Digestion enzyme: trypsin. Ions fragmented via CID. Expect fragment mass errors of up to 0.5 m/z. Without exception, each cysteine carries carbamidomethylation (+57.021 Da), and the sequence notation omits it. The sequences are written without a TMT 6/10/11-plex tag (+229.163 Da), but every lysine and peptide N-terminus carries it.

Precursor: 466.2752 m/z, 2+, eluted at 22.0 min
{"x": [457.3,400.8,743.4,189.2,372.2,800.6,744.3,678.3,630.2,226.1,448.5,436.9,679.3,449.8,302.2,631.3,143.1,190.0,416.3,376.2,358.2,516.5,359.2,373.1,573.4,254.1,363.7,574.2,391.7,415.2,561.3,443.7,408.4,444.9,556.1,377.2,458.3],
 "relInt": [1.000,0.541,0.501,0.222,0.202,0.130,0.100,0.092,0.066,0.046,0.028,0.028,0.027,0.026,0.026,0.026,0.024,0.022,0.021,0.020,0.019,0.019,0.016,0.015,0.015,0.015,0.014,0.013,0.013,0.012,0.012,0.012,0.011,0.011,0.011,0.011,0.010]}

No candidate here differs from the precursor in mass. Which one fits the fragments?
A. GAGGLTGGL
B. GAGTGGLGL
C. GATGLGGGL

GAGTGGLGL, candidate B. In terms of matched b and y ions, the counts are 6 for A, 12 for B and 7 for C.

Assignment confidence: 99%
Ions assigned:
189.2 → y2
302.2 → y3
416.3 → y5
457.3 → precursor-H2O++
630.2 → b6
631.3 → b6 isotope
743.4 → b7
744.3 → b7 isotope
800.6 → b8